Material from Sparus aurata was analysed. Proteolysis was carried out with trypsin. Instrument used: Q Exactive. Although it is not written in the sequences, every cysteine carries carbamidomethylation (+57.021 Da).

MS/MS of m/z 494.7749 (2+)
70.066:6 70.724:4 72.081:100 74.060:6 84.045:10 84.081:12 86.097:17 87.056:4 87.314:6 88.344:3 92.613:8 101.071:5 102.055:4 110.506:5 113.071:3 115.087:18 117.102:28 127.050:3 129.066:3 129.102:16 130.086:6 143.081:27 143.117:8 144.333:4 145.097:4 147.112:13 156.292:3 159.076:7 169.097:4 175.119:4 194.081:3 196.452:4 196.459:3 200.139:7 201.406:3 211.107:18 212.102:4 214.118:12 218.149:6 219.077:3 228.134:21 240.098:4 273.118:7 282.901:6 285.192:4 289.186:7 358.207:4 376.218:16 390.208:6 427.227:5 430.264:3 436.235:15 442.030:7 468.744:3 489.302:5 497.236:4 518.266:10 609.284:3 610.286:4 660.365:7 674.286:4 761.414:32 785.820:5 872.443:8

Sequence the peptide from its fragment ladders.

The precursor appears at m/z 494.7749 with charge 2+; its neutral mass is 987.535 Da.

y-ion ladder, read starting at the C-terminus, from H2O plus a proton (19.018):
y1 147.112: +128.094 = K
y2 218.149: +71.037 = A
y3 289.186: +71.037 = A
y4 376.218: +87.032 = S
y5 489.302: +113.084 = L/I
y7 660.365: +171.063 = a gap (could be G + N, in either order)
y8 761.414: +101.049 = T
From the last y ion up to MH+: 227.13 = a gap (could be A + R, or L/I + N, or Q + V, in either order)

From these steps alone: {227.13}T{171.063}LSAAK. Leu and Ile weigh the same, so both are written L.

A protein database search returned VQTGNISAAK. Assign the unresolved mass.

VQ weighs 227.127, for the gap of 227.13.
GN weighs 171.064, for the gap of 171.063.
The whole peptide comes to 987.535 Da, against 987.535 measured.

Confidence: 0.99
What each peak is: 147.112 (y1), 218.149 (y2), 289.186 (y3), 376.218 (y4), 489.302 (y5), 660.365 (y7), 761.414 (y8), 228.134 (b2), 129.102 (y1-H2O), 130.086 (y1-NH3), 358.207 (y4-H2O), 872.443 (y9-NH3), 436.235 (y9-H2O 2+), 211.107 (b2-NH3), 200.139 (a2), 115.087 (int(AA-CO)), 143.081 (int(AA)), 159.076 (int(TG)), 273.118 (int(TGN)), 72.081 (imm(V)), 74.060 (imm(T)), 84.045 (imm(Q-NH3)), 84.081 (imm(K-NH3)), 86.097 (imm(L/I)), 87.056 (imm(N)), 101.071 (imm(Q))